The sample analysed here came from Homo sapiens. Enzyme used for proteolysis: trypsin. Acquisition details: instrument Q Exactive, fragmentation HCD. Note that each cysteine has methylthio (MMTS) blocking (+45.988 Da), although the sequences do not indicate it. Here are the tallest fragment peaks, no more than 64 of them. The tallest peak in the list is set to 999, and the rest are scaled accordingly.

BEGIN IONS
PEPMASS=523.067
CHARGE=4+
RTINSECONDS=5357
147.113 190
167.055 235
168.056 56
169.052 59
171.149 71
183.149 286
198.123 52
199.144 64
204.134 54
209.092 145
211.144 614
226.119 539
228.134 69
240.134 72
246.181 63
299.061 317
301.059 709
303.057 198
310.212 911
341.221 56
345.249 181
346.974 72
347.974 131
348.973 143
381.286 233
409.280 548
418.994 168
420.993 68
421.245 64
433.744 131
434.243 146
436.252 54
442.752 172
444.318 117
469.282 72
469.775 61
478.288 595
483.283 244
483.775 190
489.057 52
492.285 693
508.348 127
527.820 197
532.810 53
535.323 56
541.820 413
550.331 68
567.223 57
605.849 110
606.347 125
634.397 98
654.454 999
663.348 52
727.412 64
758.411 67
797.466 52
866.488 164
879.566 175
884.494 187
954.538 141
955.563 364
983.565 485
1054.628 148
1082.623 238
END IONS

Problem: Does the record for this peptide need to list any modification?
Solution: No, there is none to report.

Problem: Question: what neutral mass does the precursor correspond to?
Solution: Using (m/z − 1.00728) × 4, the mass is 2088.239 Da.

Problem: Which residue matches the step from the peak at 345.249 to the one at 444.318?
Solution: Delta = 99.069; match: valine (V) (residue mass 99.068).

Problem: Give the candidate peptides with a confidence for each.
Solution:
- KQELRAASVVQPQPLVVVK (prob. 99%)

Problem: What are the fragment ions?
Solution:
| m/z | ion |
|---|---|
| 147.113 | y1+ |
| 240.134 | b2-NH3+ |
| 246.181 | y2+ |
| 310.212 | internal PLV |
| 345.249 | y3+ |
| 409.280 | internal PLVV |
| 433.744 | b8-H2O++ |
| 436.252 | internal PQPL |
| 442.752 | b8++ |
| 444.318 | y4+ |
| 483.283 | b9-H2O++ |
| 483.775 | b9-NH3++ |
| 492.285 | b9++ |
| 508.348 | internal PLVVV |
| 532.810 | b10-H2O++ |
| 535.323 | internal PQPLV |
| 541.820 | b10++ |
| 605.849 | b11++ |
| 606.347 | b11++ 13C |
| 634.397 | internal PQPLVV |
| 654.454 | y6+ |
| 758.411 | b14-NH3++ |
| 797.466 | b7+ |
| 866.488 | b8-H2O+ |
| 879.566 | y8+ |
| 884.494 | b8+ |
| 955.563 | a9+ |
| 983.565 | b9+ |
| 1082.623 | b10+ |

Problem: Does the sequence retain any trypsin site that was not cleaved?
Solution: The peptide has 2, after K1 and R5.